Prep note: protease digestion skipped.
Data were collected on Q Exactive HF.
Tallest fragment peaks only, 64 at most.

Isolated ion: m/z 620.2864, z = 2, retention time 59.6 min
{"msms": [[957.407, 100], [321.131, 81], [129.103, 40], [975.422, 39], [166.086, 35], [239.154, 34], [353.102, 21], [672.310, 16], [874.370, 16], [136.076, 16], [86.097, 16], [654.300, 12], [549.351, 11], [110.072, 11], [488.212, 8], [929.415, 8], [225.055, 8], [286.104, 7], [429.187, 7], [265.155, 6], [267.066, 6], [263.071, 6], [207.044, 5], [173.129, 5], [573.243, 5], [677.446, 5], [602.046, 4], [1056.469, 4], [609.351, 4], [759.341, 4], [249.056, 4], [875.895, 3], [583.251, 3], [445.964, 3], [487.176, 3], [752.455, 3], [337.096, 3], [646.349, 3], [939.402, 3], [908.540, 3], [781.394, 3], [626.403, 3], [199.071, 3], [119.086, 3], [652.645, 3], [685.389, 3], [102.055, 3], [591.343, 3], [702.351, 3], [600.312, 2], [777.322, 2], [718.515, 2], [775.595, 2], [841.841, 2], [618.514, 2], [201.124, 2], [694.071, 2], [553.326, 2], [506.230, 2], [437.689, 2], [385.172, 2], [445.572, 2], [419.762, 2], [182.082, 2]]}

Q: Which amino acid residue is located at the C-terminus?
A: Phenylalanine [F].

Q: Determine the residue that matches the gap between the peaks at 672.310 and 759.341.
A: The residue matching the gap of 87.031 is serine (S), residue mass 87.032.

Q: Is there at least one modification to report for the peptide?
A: No.

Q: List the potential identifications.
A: YQHGSVSDTVF (0.99)

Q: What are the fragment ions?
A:
  166.086 y1
  265.155 y2
  429.187 b3
  573.243 b5
  672.310 b6
  759.341 b7
  874.370 b8
  437.689 b8^2
  975.422 b9
  488.212 b9^2
  654.300 b6-H2O
  957.407 b9-H2O
  1056.469 b10-H2O
  173.129 int TV-CO
  201.124 int TV
  110.072 imm(H)
  136.076 imm(Y)